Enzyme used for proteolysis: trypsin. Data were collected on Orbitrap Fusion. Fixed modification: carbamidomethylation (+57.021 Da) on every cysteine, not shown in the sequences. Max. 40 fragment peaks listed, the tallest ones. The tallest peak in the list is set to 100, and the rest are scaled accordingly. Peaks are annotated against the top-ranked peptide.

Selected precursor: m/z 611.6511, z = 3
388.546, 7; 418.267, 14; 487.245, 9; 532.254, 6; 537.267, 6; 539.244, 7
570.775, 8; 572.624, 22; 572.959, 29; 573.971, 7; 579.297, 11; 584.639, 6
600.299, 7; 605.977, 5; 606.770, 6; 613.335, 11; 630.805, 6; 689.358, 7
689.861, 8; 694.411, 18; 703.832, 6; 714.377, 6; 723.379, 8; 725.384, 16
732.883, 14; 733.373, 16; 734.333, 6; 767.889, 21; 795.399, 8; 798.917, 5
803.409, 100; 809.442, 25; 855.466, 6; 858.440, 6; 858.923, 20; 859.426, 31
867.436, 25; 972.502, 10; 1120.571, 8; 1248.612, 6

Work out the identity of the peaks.
418.27 y4, 694.41 y6, 809.44 y7, 972.50 y8, 1248.61 y10, 767.89 y13^2+, 803.41 y14^2+, 867.44 y15^2+, 714.38 b7, 858.44 y15-H2O^2+, 858.92 y15-NH3^2+, 605.98 precursor-NH3^3+, 859.43 y15-NH3^2+ iso1

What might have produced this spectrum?
VQAASKEFYDYIGTLK
Conf.: near certain

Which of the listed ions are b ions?
b7.

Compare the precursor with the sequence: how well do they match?
The deviation from the calculated m/z of 611.6525 is -2.3 ppm.